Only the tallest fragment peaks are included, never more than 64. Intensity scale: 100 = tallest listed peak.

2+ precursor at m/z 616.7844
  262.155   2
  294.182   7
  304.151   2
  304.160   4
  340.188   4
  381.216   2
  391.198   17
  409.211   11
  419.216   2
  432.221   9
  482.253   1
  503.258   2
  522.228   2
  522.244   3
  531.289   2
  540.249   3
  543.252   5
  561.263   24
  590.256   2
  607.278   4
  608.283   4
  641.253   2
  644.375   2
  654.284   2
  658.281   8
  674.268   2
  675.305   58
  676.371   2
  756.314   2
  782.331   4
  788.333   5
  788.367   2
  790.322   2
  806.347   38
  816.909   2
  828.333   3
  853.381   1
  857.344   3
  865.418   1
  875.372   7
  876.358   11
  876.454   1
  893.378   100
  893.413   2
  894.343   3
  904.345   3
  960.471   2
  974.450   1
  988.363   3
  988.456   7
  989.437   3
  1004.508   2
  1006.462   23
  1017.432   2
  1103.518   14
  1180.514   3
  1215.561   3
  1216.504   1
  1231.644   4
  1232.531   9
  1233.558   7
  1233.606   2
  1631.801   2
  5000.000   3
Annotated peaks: 304.160 (y2+), 340.188 (b3+), 409.211 (b4-H2O+), 432.221 (y3+), 540.249 (b5-H2O+), 543.252 (y4-H2O+), 561.263 (y4+), 658.281 (y5-NH3+), 675.305 (y5+), 788.333 (y6-H2O+), 806.347 (y6+), 875.372 (y7-H2O+), 876.358 (y7-NH3+), 893.378 (y7+), 988.456 (y8-H2O+), 989.437 (y8-NH3+), 1006.462 (y8+), 1103.518 (y9+)
Best candidate: EPISMNEQER
Certainty: 99%
Modifications: none | Theoretical neutral mass: 1231.5503 Da | Share of listed intensity explained: 71% | Source protein: SH3 domain-containing protein (XAT740_LOCUS54188, A0A816EDA3) | Measured neutral mass: 1231.554 Da | Residues whose order the peaks leave open: E9-R10

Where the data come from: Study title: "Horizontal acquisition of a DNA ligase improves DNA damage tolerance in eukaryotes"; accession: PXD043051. The sample material stems from Adineta vaga. Sample details: material: whole animal soluble protein extract. Digested with trypsin. Tandem mass spectra were obtained on timsTOF Pro.